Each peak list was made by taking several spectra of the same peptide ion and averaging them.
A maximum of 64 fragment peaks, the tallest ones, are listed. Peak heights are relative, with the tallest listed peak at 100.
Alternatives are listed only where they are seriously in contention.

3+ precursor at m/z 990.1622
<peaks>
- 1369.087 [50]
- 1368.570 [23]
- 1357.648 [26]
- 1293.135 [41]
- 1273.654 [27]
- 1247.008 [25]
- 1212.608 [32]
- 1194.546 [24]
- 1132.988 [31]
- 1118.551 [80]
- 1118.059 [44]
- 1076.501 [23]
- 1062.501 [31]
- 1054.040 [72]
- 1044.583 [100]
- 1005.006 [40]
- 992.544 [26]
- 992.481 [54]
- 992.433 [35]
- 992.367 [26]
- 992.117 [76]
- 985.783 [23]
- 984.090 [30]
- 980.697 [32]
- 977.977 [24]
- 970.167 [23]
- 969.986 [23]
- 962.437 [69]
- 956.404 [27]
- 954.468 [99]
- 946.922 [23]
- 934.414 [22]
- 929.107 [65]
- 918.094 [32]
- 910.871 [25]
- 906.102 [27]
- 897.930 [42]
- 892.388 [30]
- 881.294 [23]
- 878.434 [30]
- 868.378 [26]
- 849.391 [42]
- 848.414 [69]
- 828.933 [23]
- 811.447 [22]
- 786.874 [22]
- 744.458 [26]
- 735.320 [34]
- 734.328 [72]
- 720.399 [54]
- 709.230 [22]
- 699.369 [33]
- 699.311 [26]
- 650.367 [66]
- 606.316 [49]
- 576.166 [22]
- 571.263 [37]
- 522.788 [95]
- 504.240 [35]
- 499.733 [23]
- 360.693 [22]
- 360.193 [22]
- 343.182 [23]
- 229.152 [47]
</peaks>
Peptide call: ALAEEGYEVVLVN[Deamidated]SNPATIMTDPGLAHR (weak, 45%) or ALAEEGYEVVLVNSN[Deamidated]PATIMTDPGLAHR (weak, 45%)
Peak labels (best match): b6 at 571.263 | y11^2 at 606.316 | y6 at 650.367 | b7 at 734.328 | b7 iso1 at 735.320 | y16^2 at 848.414 | y8-NH3 at 849.391 | y17^2 at 897.930 | y18^2 at 954.468 | b9 at 962.437 | y21^2 at 1118.059 | y21^2 iso1 at 1118.551 | b12 at 1273.654

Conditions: Taxonomy: Zea mays. Ions fragmented via CID.